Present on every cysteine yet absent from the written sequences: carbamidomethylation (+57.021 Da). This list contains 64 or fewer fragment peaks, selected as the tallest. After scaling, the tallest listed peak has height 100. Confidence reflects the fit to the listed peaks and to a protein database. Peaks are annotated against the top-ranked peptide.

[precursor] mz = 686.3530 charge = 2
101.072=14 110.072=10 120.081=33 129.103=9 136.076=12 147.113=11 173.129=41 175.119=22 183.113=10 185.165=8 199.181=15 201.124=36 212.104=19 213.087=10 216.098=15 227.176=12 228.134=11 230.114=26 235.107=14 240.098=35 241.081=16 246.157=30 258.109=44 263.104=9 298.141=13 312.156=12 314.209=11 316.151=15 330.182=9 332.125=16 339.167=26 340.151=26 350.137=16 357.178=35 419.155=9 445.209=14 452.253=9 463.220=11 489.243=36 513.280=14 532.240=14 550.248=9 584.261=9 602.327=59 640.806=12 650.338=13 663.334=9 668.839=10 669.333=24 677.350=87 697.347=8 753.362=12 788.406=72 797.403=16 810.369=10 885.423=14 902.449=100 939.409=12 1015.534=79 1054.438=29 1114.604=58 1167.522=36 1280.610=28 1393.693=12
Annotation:
175.119,y(1) +R
246.157,y(2) +A
489.243,y(4) +NE
602.327,y(5) +L
788.406,y(6) +W
902.449,y(7) +N
1015.534,y(8) +L
1114.604,y(9) +V
258.109,b(2) +QE
357.178,b(3) +V
885.423,y(7)-NH3
240.098,b(2)-H2O
241.081,b(2)-NH3
339.167,b(3)-H2O
340.151,b(3)-NH3
452.253,b(4)-H2O
753.362,b(6)-NH3
101.072,a(1)
230.114,a(2)
677.350,precursor-H2O^2
228.134,int LN
Candidate: QEVLNWLNEAR, 0.99
Mods: none
Molecular formula: C60H94N18O19
Mass error: -2.1 ppm
Matched intensity: 55%
Protein: Protein phosphatase 6 regulatory subunit 2 (PPP6R2, A0A8V0XL34)
Location: 180-190
Species: Gallus gallus
Observed mass: 1370.691 Da
Order not fixed by the main ion series: Q1-E2, N8-E9
Likely also present: LSDFSLIIIDECHHTQK, charge 3, m/z 686.01; its peaks: y(1) 147.113, b(2) 201.124, b(3) 316.151, b(4) 463.220, y(4) 513.280, b(5) 550.248, y(5) 650.338, b(6) 663.334, y(6) 810.369, y(7) 939.409, y(8) 1054.438, y(9) 1167.522, y(10) 1280.610, y(11) 1393.693

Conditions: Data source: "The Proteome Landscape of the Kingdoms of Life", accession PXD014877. The sample: organism: Gallus gallus; fraction: high-pH fraction 7. The peptides come from proteins digested with trypsin. For these measurements the instrument was Q Exactive and fragmentation was done by HCD.